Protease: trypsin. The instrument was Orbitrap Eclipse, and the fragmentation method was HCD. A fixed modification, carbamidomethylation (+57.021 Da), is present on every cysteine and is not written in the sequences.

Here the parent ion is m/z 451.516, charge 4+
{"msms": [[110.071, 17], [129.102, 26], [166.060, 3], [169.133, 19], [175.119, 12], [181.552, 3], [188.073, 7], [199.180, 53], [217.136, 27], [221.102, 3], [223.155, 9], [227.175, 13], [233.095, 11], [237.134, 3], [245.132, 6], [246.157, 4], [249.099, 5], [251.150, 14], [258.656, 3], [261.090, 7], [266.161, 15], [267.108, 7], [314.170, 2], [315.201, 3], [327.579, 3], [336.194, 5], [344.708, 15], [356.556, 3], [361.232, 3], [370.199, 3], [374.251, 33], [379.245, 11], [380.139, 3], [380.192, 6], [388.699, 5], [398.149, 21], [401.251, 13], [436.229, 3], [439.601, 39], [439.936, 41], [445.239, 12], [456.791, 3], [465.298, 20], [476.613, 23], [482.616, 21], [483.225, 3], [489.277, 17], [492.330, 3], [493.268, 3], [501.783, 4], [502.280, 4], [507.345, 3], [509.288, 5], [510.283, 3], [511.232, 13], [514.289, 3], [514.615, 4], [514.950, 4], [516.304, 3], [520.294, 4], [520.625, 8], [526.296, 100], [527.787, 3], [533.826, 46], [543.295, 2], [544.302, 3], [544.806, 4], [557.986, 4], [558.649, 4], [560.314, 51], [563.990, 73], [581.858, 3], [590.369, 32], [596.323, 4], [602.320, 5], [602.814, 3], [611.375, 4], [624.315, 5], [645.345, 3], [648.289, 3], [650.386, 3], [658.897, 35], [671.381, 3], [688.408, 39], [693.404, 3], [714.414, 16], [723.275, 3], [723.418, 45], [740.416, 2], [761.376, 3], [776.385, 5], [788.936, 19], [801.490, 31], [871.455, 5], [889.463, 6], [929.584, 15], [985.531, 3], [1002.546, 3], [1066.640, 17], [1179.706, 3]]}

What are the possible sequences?
ILMEHIHKLKADKAR [0.99]

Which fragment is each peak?
y(1)+ 175.119, y(2)+ 246.157, y(3)+ 374.251, y(4)+ 489.277, y(5)+ 560.314, y(6)+ 688.408, y(6)++ 344.708, y(7)+ 801.490, y(7)++ 401.251, y(8)+ 929.584, y(8)++ 465.298, y(9)+ 1066.640, y(9)++ 533.826, y(10)++ 590.369, y(11)++ 658.897, y(11)+++ 439.601, y(12)++ 723.418, y(12)+++ 482.616, y(13)++ 788.936, y(13)+++ 526.296, y(14)+++ 563.990, b(2)+ 227.175, b(5)+ 624.315, b(8)+ 1002.546, b(8)++ 501.783, y(6)-NH3+ 671.381, y(6)-NH3++ 336.194, y(10)-NH3++ 581.858, y(11)-NH3++ 650.386, y(12)-H2O++ 714.414, b(8)-NH3+ 985.531, b(8)-NH3++ 493.268, a(2)+ 199.180, a(5)+ 596.323, LM-CO internal 217.136, HI-CO internal 223.155, ME-CO internal 233.095, LM internal 245.132, EH-H2O internal 249.099, HI internal 251.150, ME internal 261.090, HK internal 266.161, EH internal 267.108, IHK internal 379.245, MEH-H2O internal 380.139, EHI internal 380.192, MEH internal 398.149, IHKL internal 492.330, LMEH internal 511.232, HIHK internal 516.304, imm(H) 110.071, y(11)+++ isotope 439.936, b(8)++ isotope 502.280

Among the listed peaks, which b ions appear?
b2, b5 and b8.

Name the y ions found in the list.
y1, y2, y3, y4, y5, y6, y7, y8, y9, y10, y11, y12, y13 and y14.

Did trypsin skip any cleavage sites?
3 skipped, after K8, K10 and K13.

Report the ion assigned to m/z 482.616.
Assignment for m/z 482.616: y(12)+++, i.e. the last 12 residues (EHIHKLKADKAR), charge 3+.